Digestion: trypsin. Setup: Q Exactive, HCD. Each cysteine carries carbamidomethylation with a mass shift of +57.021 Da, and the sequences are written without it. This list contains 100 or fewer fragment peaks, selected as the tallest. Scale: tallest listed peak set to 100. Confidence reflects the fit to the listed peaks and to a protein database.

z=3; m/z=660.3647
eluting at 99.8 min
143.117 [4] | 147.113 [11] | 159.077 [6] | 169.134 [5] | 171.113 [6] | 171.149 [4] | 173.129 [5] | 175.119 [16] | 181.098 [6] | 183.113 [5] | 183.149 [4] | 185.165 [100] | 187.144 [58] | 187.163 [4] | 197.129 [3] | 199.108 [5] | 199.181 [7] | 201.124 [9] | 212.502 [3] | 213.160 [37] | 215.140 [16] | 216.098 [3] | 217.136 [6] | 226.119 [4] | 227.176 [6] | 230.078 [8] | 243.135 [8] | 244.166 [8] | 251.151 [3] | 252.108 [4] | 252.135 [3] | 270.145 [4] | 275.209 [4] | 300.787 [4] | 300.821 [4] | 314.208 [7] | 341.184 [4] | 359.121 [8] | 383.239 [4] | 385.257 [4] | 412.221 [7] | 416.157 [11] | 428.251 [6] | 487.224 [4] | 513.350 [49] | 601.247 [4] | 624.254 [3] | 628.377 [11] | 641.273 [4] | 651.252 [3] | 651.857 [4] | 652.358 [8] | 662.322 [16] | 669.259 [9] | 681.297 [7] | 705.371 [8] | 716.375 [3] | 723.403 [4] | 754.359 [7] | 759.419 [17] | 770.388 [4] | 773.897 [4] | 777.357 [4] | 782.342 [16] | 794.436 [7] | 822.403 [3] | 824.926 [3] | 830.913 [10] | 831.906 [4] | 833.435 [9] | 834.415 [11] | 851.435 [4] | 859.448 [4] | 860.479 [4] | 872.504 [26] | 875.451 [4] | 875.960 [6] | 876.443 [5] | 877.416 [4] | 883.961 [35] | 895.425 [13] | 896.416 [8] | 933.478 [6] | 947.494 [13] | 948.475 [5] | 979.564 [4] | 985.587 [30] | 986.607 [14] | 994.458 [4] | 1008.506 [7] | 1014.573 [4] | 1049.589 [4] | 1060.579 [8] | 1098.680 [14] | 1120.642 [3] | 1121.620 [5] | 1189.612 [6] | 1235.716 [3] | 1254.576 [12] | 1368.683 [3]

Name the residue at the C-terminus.
Lysine (K).

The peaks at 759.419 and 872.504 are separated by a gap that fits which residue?
Spacing 113.085 -> leucine or isoleucine (L/I), residue mass 113.084.

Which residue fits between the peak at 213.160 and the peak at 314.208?
The spacing of 101.048 matches threonine (T), whose residue mass is 101.048.

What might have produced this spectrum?
IVTGGSDNHLILMDLRPK (confidence 99%)

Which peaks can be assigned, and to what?
147.113: y1 +K
244.166: y2 +P
513.350: y4 +LR
628.377: y5 +D
759.419: y6 +M
872.504: y7 +L
985.587: y8 +I
1098.680: y9 +L
833.435: y15++
883.961: y16++ +T
213.160: b2 +IV
314.208: b3 +T
428.251: b5 +GG
383.239: y3-NH3
824.926: y15-NH3++
875.451: y16-NH3++
859.448: b16-H2O++
185.165: a2
159.077: int. TG
173.129: int. VT-CO
183.113: int. VT-H2O
199.181: int. LI-CO
201.124: int. VT
216.098: int. TGG
227.176: int. LI
230.078: int. DN
251.151: int. HL
252.108: int. NH
875.960: y16-NH3++ isotope

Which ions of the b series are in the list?
b2, b3 and b5.

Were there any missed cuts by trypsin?
Count: 0.